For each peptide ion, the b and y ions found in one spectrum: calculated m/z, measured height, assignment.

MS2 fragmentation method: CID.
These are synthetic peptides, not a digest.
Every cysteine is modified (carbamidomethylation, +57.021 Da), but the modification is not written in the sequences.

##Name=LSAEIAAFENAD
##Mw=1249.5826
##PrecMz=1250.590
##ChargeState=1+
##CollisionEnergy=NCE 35
peak	mz	intensity [%]	label
1	401.203	1	b(4)
2	514.287	3	b(5)
3	585.324	3	b(6)
4	595.236	4	y(5)
5	656.361	8	b(7)
6	666.273	9	y(6)
7	737.310	9	y(7)
8	803.430	19	b(8)
9	850.394	5	y(8)
10	932.472	23	b(9)
11	979.437	1	y(9)
12	1046.515	29	b(10)
13	1117.552	100	b(11)
14	1137.506	7	y(11)

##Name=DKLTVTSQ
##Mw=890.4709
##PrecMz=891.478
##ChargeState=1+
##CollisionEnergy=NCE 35
peak	mz	intensity [%]	label
1	335.156	12	y(3)
2	357.213	7	b(3)
3	434.225	8	y(4)
4	458.261	21	b(4)
5	535.272	16	y(5)
6	557.329	97	b(5)
7	648.356	12	y(6)
8	658.377	63	b(6)
9	745.409	100	b(7)
10	776.451	34	y(7)

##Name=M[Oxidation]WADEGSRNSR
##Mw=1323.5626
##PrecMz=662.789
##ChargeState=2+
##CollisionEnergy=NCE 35
peak	mz	intensity [%]	label
1	338.678	10	y(6)++
2	403.199	100	y(7)++
3	520.186	20	b(4)
4	676.349	10	y(6)
5	805.391	30	y(7)

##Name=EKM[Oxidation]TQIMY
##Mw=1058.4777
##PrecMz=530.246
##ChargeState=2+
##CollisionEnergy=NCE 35
peak	mz	intensity [%]	label
1	182.081	90	y(1)
2	313.122	57	y(2)
3	374.189	7	b(6)++
4	405.180	3	b(3)
5	426.206	63	y(3)
6	439.709	100	b(7)++
7	465.725	10	y(7)++
8	506.228	20	b(4)
9	554.264	7	y(4)
10	634.286	37	b(5)
11	655.312	7	y(5)
12	747.371	27	b(6)
13	802.347	7	y(6)
14	878.411	63	b(7)
15	930.442	20	y(7)

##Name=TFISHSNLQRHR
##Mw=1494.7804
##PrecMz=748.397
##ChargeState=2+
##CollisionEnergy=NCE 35
peak	mz	intensity [%]	label
1	249.123	11	b(2)
2	312.178	30	y(2)
3	362.207	4	b(3)
4	468.279	7	y(3)
5	524.281	19	y(8)++
6	567.797	4	y(9)++
7	586.298	7	b(5)
8	592.812	4	b(10)++
9	624.339	19	y(10)++
10	661.342	19	b(11)++
11	673.330	11	b(6)
12	697.874	11	y(11)++
13	709.422	48	y(5)
14	787.373	4	b(7)
15	823.465	11	y(6)
16	900.457	15	b(8)
17	910.497	11	y(7)
18	1028.516	11	b(9)
19	1184.617	37	b(10)
20	1321.676	100	b(11)

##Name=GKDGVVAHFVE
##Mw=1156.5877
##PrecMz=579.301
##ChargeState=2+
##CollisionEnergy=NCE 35
peak	mz	intensity [%]	label
1	186.124	5	b(2)
2	247.129	9	y(2)
3	278.658	2	b(6)++
4	301.151	11	b(3)
5	382.706	6	b(8)++
6	394.197	4	y(3)
7	400.719	2	y(7)++
8	429.229	3	y(8)++
9	456.240	35	b(9)++
10	457.241	13	b(5)
11	505.775	100	b(10)++
12	531.256	12	y(4)
13	556.309	18	b(6)
14	602.293	14	y(5)
15	627.346	9	b(7)
16	701.362	21	y(6)
17	764.405	17	b(8)
18	800.430	3	y(7)
19	857.452	15	y(8)
20	911.473	18	b(9)
21	972.479	21	y(9)
22	1010.542	7	b(10)